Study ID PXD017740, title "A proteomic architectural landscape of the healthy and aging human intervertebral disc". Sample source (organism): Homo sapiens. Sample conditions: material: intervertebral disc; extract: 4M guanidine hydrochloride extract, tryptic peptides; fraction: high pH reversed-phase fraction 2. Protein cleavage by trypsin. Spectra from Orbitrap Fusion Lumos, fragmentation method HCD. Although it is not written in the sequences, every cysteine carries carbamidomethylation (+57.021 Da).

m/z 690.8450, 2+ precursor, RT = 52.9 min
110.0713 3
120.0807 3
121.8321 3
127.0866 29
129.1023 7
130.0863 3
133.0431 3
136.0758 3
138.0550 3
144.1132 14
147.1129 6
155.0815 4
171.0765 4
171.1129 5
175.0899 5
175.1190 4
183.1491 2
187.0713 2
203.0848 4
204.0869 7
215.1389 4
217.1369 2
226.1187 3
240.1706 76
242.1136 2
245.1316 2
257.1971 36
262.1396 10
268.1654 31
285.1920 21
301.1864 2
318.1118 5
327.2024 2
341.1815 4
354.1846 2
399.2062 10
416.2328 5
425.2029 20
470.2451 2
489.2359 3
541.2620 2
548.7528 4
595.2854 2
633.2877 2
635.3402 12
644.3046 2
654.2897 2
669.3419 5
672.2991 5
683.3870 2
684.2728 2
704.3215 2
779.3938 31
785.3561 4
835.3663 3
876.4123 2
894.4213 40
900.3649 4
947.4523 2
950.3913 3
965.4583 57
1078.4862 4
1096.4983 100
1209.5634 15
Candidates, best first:
#1 K(+43.01)IMADSGPIYDK, probability 90%
Formula: C60H97N15O20S; Calculated mass: 1379.6755 Da; Error: -0.0 ppm; Intensity explained: 73%; Backbone bonds with an ion: 8 of 11; From protein: Thrombospondin-1 (THBS1, P07996); Protein positions: 1130-1141; Species: Homo sapiens; Order taken from the database: K1-I2, S6-G7, P8-I9
Peak labels: 127.0866 internal GP-28 | 129.1023 y1-18 | 130.0863 y1-17 | 136.0758 imm Y | 144.1132 a1 | 147.1129 y1 | 155.0815 internal GP | 175.0899 internal MA-28 | 187.0713 internal AD | 203.0848 internal MA | 217.1369 internal IM-28 | 242.1136 internal SGP | 245.1316 internal IM | 257.1971 a2 | 262.1396 y2 | 268.1654 b2-17 | 285.1920 b2 | 318.1118 internal MAD | 399.2062 b3-17 | 416.2328 b3 | 425.2029 y3 | 470.2451 b4-17 | 489.2359 internal PIYD | 548.7528 y10(2+) | 635.3402 y5 | 672.2991 b6-17 | 779.3938 y7 | 876.4123 y8-18 | 894.4213 y8 | 947.4523 y9-18 | 965.4583 y9 | 1078.4862 y10-18 | 1096.4983 y10